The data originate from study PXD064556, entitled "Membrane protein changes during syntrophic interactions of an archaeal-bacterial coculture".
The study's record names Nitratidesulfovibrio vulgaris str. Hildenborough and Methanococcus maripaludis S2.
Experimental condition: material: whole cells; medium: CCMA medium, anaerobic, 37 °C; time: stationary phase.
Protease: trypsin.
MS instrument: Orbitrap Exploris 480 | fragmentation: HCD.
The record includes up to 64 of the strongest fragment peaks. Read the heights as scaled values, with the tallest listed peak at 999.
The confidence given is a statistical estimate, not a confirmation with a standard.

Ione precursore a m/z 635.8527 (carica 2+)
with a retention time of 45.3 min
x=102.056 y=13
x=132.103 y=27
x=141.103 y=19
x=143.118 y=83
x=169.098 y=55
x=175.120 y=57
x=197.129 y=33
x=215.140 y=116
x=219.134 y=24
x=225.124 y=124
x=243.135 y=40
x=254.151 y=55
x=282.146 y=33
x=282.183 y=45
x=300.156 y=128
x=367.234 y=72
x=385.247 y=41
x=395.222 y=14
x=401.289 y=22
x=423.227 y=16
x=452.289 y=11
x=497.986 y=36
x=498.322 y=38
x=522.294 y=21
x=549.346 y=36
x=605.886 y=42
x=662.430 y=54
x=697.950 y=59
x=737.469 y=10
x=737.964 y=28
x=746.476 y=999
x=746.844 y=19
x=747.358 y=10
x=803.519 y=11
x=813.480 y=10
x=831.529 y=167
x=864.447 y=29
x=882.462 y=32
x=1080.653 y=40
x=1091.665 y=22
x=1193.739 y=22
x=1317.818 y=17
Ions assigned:
ion	m/z
y(1)	132.103
y(2)	219.134
b(8)	882.462
b(4)-NH3	423.227
b(5)-NH3	522.294
b(8)-H2O	864.447
Likeliest peptide: QPTLVLDDLGSL [90%]
Mods: none; Backbone bonds with an ion: 3 of 11; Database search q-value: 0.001; Observed mass: 1269.691 Da